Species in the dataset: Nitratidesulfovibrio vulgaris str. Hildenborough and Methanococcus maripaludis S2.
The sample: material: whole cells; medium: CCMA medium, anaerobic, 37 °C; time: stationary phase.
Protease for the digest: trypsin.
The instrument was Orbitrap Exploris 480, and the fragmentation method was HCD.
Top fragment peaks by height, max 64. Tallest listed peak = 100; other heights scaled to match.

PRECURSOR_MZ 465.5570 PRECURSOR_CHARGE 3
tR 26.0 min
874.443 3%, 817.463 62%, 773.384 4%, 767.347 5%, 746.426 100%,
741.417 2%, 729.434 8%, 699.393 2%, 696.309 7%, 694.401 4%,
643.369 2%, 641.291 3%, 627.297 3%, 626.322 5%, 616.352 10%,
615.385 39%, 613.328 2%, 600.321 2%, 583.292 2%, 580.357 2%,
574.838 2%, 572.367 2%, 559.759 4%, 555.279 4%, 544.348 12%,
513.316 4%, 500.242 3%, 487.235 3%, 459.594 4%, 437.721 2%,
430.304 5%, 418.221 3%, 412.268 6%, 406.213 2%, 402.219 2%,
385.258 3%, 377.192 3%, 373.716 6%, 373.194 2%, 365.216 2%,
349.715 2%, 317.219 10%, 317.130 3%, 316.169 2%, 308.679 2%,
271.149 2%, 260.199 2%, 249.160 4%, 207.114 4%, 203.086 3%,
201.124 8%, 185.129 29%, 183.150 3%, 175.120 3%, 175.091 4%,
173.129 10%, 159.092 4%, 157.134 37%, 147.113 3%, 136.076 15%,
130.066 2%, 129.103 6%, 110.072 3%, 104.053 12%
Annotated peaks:
136.076 → Imm-Y
626.322 → y5
555.279 → y4
249.160 → a2
159.092 → Imm-W
559.759 → y9++
773.384 → y6
175.120 → y1
418.221 → y3
874.443 → y7
641.291 → y10++
110.072 → Imm-H
437.721 → y7++
Rank 1: LYDETFAHGWR
How sure: good, 90%
Modifications: none
Chemical formula: C65H87N17O18
Calculated monoisotopic mass: 1393.6415 Da
Mass error: +5.5 ppm
Intensity explained: 11%
Cleavages seen: 8 of 10
Organism: Nitratidesulfovibrio vulgaris
Precursor neutral mass: 1393.649 Da
Likely interfering peptide: LAMANIGLK (2+), giving y1 147.113, b2 185.129, y2 260.199, b3 316.169, y3 317.219, y4 430.304, y5 544.348, y6 615.385, y7 746.426, y8 817.463